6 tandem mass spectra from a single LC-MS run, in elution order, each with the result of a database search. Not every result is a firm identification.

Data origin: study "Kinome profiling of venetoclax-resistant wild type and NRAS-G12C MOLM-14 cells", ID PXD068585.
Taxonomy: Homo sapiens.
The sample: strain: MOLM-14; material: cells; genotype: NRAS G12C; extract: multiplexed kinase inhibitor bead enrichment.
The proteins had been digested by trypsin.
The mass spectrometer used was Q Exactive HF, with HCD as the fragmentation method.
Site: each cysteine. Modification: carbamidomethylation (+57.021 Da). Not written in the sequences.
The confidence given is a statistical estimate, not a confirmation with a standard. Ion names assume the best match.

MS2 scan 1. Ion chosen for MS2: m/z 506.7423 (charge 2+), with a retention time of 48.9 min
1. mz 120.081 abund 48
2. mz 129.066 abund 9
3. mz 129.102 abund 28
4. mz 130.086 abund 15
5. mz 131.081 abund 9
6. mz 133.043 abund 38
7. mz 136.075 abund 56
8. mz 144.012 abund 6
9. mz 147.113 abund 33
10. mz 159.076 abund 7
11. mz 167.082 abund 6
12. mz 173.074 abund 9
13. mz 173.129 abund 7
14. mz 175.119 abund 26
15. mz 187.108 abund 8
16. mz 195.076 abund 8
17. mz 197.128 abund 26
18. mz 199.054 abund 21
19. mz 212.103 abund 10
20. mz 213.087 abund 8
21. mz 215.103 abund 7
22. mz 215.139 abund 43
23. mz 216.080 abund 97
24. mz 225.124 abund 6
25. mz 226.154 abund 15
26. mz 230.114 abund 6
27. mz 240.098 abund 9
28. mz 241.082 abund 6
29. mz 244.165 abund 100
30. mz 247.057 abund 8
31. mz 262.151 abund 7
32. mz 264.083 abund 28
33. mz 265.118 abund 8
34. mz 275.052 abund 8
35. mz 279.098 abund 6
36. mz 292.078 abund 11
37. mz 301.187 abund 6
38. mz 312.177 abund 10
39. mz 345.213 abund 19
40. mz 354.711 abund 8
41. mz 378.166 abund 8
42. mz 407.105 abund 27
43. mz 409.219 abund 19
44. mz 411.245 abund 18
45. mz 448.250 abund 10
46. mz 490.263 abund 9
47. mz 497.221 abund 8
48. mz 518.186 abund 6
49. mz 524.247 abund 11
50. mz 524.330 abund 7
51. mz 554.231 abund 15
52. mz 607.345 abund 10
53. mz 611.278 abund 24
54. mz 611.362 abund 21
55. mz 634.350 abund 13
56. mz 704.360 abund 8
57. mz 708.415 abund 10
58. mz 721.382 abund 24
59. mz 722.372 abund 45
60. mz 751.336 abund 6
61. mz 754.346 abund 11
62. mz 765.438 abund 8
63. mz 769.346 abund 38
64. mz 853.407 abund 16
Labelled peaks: 175.119 y1+ +R, 262.151 y2+ +S, 409.219 y3+ +F, 524.247 y4+ +D, 611.278 y5+ +S, 769.346 y7+ +GT, 751.336 y7-H2O+, 225.124 b2-H2O+, 215.139 a2+, 120.081 F immonium
Possible identities:
1) EIGTSDFSR with an M+1 precursor: probable, 95%
Taxon: Homo sapiens | Order not fixed by the main ion series: E1-I2, G3-T4

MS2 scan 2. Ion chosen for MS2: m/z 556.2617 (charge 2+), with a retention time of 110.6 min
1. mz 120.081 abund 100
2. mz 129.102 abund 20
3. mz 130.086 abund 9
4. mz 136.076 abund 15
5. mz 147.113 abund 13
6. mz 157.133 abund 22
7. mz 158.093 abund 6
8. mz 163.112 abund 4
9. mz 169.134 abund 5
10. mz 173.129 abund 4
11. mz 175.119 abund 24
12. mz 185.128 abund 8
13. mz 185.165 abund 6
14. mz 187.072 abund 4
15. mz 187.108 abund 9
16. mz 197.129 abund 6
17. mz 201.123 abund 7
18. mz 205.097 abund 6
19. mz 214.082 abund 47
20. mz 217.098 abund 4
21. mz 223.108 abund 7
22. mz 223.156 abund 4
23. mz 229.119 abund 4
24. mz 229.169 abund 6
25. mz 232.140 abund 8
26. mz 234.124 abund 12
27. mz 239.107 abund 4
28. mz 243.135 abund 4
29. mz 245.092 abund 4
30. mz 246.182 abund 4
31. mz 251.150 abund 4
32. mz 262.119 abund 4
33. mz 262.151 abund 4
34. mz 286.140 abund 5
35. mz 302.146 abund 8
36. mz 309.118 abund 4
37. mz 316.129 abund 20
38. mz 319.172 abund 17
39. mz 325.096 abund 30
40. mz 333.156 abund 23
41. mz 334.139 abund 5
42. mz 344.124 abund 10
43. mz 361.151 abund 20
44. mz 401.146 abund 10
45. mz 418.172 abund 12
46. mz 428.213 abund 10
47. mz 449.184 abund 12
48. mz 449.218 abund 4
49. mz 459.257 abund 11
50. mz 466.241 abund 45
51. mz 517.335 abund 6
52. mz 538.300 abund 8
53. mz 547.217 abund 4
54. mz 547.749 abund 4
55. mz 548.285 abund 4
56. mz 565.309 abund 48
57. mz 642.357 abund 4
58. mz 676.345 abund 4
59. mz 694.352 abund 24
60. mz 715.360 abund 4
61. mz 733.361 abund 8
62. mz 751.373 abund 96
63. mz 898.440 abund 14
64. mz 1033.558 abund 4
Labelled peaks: 175.119 y1+ +R, 232.140 y2+ +G, 319.172 y3+ +S, 466.241 y4+ +F, 565.309 y5+ +V, 694.352 y6+ +E, 751.373 y7+ +G, 898.440 y8+ +F, 214.082 b2+ +(+42.01)-GN, 361.151 b3+ +F, 418.172 b4+ +G, 547.217 b5+ +E, 158.093 y1-NH3+, 302.146 y3-NH3+, 449.218 y4-NH3+, 548.285 y5-NH3+, 676.345 y6-H2O+, 733.361 y7-H2O+, 344.124 b3-NH3+, 401.146 b4-NH3+, 333.156 a3+, 547.749 precursor-NH3++, 187.072 GE internal, 201.123 EV-CO internal, 205.097 FG internal, 229.119 EV internal, 234.124 NF-CO internal, 262.119 NF internal, 286.140 GEV internal, 316.129 FGE-H2O internal, 334.139 FGE internal, 120.081 F immonium
Possible identities:
1) (+42.01)-GNFGEVFSGR: probable, 90%
Taxon: Homo sapiens | Order not fixed by the main ion series: G1-N2

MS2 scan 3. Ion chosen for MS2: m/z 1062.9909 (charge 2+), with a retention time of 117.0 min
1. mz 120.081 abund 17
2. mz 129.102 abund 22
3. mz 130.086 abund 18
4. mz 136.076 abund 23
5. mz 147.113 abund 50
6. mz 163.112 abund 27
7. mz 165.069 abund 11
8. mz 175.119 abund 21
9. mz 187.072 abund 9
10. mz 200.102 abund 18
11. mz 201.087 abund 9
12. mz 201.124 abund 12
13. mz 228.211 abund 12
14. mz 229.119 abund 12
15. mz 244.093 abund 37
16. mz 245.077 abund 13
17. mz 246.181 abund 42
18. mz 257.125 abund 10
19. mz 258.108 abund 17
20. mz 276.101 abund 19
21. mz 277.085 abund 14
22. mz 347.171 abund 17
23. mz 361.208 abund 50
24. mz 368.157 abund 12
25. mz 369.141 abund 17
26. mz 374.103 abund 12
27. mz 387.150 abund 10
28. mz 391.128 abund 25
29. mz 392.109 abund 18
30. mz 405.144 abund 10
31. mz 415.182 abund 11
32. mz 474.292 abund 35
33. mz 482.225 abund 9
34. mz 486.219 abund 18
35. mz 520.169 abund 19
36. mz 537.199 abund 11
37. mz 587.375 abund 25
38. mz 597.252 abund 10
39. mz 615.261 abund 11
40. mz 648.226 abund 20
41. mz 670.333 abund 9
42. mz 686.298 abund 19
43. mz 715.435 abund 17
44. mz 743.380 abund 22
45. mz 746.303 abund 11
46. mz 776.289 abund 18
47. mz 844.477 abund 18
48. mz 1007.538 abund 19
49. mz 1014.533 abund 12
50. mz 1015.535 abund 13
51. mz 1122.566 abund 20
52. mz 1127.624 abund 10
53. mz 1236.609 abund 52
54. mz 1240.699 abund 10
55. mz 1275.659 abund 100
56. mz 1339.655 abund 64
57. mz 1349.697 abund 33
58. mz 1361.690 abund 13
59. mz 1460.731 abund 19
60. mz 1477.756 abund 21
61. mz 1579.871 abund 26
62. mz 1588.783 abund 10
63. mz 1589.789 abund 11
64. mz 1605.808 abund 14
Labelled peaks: 147.113 y1+ +K, 246.181 y2+ +V, 361.208 y3+ +D, 474.292 y4+ +L, 587.375 y5+ +L, 715.435 y6+ +Q, 844.477 y7+ +E, 1007.538 y8+ +Y, 1122.566 y9+ +D, 1236.609 y10+ +N, 1349.697 y11+ +L, 1477.756 y12+ +Q, 1605.808 y13+ +Q, 244.093 b2+ +DQ, 391.128 b3+ +M(+15.99), 520.169 b4+ +Q(+0.98), 648.226 b5+ +Q, 776.289 b6+ +Q, 129.102 y1-H2O+, 130.086 y1-NH3+, 1460.731 y12-NH3+, 1588.783 y13-NH3+, 374.103 b3-NH3+, 201.124 LD-CO internal, 229.119 LD internal, 257.125 QQ internal, 258.108 Q(+0.98)Q internal, 276.101 QM(+15.99) internal, 277.085 M(+15.99)Q(+0.98) internal, 405.144 QM(+15.99)Q(+0.98) internal, 136.076 Y immonium, 1589.789 y13-NH3+ isotope
Possible identities:
1) DQM(+15.99)Q(+0.98)QQLNDYEQLLDVK: possible, 50%
2) DQ(+0.98)M(+15.99)QQQLNDYEQLLDVK: possible, 50%
The site of the modification is ambiguous.
Taxon: Homo sapiens

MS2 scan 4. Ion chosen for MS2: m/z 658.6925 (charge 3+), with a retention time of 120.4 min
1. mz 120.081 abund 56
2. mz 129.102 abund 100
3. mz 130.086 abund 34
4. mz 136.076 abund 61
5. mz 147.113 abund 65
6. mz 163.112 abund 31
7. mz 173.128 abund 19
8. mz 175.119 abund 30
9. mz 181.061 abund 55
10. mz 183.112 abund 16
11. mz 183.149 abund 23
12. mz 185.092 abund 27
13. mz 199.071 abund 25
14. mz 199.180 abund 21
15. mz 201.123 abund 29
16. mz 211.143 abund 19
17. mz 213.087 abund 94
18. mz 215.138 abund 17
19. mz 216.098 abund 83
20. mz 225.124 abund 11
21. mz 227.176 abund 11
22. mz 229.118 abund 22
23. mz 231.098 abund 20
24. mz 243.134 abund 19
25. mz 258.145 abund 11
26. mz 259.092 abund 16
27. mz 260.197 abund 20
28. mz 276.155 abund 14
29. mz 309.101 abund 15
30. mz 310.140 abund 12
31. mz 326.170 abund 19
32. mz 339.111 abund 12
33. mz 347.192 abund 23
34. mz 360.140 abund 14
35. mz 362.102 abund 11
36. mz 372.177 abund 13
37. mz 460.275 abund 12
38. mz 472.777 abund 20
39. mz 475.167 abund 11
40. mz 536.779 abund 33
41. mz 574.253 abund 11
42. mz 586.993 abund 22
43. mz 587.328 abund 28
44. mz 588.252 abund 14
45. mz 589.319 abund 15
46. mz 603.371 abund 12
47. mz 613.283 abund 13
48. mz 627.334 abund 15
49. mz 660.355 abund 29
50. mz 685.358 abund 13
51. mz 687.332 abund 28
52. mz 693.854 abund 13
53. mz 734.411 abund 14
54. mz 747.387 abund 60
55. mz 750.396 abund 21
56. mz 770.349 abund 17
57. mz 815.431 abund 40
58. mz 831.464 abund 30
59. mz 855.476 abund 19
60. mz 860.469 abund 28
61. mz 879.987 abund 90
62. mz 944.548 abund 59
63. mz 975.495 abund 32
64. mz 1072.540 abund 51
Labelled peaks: 147.113 y1+ +K, 260.197 y2+ +L, 603.371 y5+ +TEL, 734.411 y6+ +M, 944.548 y8+ +PL, 472.777 y8++, 831.464 y14++, 879.987 y15++ +P, 586.993 y15+++, 216.098 b2+ +SQ, 129.102 y1-H2O+, 130.086 y1-NH3+, 199.071 b2-NH3+, 310.140 PPD internal, 574.253 PPDTY internal, 685.358 PLMTEL internal, 687.332 PPDTYL internal, 136.076 Y immonium, 587.328 y15+++ isotope
Possible identities:
1) SQPPDTYLKPLMTELLK: probable, 90%
Taxon: Homo sapiens | Order not fixed by the main ion series: S1-Q2, P4-K9, P10-L11, T13-L15

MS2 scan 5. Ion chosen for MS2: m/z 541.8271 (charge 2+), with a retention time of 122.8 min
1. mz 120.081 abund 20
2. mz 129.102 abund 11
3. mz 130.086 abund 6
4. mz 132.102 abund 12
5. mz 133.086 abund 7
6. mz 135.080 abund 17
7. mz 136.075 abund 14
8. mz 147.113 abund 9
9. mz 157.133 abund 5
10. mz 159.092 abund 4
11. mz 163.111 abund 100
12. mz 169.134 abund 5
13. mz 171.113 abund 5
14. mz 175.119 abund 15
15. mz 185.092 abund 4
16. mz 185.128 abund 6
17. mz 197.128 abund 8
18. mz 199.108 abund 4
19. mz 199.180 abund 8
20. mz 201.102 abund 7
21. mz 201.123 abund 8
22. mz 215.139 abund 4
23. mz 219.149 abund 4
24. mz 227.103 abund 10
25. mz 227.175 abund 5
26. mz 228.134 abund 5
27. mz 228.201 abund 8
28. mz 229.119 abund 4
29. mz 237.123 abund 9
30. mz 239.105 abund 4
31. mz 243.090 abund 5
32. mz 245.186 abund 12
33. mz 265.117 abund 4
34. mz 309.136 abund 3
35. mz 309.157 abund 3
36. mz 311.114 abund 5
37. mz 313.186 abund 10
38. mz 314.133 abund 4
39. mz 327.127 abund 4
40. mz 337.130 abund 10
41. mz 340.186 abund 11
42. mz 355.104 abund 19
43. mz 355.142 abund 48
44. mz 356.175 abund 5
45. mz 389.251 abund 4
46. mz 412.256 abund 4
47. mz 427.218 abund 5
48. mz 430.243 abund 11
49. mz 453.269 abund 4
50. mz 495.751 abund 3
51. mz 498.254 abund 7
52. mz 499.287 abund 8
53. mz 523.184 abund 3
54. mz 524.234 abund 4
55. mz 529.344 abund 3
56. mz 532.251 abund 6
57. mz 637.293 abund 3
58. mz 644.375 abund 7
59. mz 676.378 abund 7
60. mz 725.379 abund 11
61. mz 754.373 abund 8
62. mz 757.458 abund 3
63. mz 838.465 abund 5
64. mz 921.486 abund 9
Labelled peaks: 132.102 y1+ +L, 245.186 y2+ +L, 185.128 b2+ +LA, 313.186 b3+ +Q, 412.256 b4+ +V, 499.287 b5+ +S, 725.379 b7+ +PE, 838.465 b8+ +L, 227.175 y2-H2O+, 157.133 a2+
Possible identities:
1) LAQVSPELLL: probable, 90%
Taxon: Homo sapiens | Order not fixed by the main ion series: L1-A2, P6-E7

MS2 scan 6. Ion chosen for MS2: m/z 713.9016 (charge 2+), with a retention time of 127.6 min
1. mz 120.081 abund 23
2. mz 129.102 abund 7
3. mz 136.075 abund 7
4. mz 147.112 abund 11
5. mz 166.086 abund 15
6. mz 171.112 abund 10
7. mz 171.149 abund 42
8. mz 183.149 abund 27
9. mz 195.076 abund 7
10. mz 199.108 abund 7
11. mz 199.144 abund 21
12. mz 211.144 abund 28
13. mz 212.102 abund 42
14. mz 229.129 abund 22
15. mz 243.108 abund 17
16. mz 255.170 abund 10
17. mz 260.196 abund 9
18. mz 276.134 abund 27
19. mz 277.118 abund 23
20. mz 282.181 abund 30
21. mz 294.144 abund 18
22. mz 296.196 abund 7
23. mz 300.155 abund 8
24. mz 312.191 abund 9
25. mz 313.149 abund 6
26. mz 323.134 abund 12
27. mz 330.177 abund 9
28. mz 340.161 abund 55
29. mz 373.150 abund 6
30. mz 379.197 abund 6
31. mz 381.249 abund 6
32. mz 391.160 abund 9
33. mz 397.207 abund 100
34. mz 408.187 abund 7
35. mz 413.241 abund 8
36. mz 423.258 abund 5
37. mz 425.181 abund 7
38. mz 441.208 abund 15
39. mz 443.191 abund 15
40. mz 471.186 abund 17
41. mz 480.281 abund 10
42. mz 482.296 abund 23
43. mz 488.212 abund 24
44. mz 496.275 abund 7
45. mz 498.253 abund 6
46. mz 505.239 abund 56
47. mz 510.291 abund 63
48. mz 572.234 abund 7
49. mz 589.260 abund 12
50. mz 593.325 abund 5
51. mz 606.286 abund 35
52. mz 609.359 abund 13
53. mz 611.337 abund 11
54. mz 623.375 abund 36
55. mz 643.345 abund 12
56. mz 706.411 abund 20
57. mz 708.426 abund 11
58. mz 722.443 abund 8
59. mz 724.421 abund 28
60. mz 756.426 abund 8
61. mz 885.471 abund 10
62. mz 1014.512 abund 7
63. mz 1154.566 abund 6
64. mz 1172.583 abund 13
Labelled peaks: 166.086 y1+ +F, 294.144 y2+ +Q, 408.187 y3+ +N, 505.239 y4+ +P, 606.286 y5+ +T, 199.144 b2+ +VV, 296.196 b3+ +P, 708.426 b7+, 276.134 y2-H2O+, 277.118 y2-NH3+, 391.160 y3-NH3+, 488.212 y4-NH3+, 589.260 y5-NH3+, 171.149 a2+, 282.181 PLA internal, 300.155 LAD internal, 312.191 ITP internal, 313.149 TPN internal, 340.161 PNQ internal, 381.249 VPLA internal, 397.207 PLAD internal, 413.241 LADI internal, 441.208 TPNQ internal, 510.291 PLADI internal, 623.375 PLADII internal, 120.081 F immonium
Possible identities:
1) VVPLADIITPNQF: confident, 99%
Taxon: Homo sapiens | Order not fixed by the main ion series: L4-I7